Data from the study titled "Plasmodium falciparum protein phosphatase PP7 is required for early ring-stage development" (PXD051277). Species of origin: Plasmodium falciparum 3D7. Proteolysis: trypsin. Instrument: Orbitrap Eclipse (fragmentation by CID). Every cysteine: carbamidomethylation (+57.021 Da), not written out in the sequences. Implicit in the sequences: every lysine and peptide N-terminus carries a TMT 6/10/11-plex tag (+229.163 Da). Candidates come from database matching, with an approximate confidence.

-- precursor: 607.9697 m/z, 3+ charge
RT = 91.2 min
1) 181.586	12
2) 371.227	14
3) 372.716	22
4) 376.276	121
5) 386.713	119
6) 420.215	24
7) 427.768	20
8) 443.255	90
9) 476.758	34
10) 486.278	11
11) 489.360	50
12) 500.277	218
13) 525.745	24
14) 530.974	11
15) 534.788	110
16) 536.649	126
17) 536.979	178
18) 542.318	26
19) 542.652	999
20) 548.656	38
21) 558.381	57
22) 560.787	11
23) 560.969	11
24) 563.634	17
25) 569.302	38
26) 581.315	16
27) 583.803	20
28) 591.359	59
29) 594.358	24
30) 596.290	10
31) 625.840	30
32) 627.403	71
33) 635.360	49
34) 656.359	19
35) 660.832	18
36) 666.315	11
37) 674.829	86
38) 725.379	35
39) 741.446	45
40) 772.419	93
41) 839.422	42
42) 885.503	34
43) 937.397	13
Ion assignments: y1 376.28, y2 489.36, y3 656.36, y5 937.40, y6++ 525.75, b3 635.36, b4 772.42, b4++ 386.71, b5 885.50, b5++ 443.26, b6++ 500.28, y3-H3PO4 558.38, y4-H3PO4 725.38, y5-H3PO4 839.42, y5-H3PO4++ 420.22, y6-H3PO4++ 476.76, b7-H3PO4++ 534.79, b9-H3PO4++ 674.83
Best match: ELYHINS(+79.97)S(+79.97)LK - confident, 99%
Calculated monoisotopic mass: 1820.8881 Da
Matched intensity: 40%
Source protein: HRDC domain-containing protein (PF3D7_1417100, Q8ILS5)
Protein positions: 160-169
Organism: Plasmodium falciparum
Precursor neutral mass: 1820.887 Da
Order not shown by the fragments: E1-Y3